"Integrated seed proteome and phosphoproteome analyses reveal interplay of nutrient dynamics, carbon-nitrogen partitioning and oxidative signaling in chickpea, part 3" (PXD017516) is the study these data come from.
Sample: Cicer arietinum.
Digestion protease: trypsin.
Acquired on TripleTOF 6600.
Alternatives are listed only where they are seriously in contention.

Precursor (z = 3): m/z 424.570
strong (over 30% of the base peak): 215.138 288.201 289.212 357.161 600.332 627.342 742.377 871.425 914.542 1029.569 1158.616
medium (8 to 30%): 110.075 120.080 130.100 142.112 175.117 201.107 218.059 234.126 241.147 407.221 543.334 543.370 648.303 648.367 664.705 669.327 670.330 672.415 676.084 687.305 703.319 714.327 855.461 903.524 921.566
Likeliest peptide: IEDVREEILR
Reliability: 98%
Elemental formula: C54H94N16O19 | Matched intensity: 56% | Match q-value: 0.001 | Stretches of unproven order: V4-E6
Fragment ions: y1 +R 175.117; y2 +L 288.201; y7 914.542; y8 +D 1029.569; y9 +E 1158.616; b6 742.377; b7 +E 871.425; a2 215.138